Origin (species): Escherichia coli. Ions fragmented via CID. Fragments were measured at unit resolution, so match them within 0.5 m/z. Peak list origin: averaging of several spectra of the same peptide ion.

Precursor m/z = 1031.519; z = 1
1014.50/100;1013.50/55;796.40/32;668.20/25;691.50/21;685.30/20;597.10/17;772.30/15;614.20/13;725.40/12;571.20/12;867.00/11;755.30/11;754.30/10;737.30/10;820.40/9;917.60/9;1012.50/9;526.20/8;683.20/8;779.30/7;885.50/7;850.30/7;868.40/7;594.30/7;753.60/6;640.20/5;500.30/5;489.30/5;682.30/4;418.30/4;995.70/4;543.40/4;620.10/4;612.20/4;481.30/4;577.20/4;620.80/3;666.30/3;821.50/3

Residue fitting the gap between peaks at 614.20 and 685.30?
Gap 71.10: alanine (A), residue mass 71.04.

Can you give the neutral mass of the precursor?
Multiplying (m/z − 1.00728) by 1 gives a neutral mass of 1030.512 Da.

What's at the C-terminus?
Lysine, i.e. K.

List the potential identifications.
NPEAMAASLK 0.99

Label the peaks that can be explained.
prec-NH3 (1014.50), prec-H2O (1013.50), y_7 (691.50), b_7 (685.30), b_8 (772.30), b_6 (614.20), b_8-H2O (754.30), y_8 (820.40), y_9 (917.60), y_8 13C (821.50)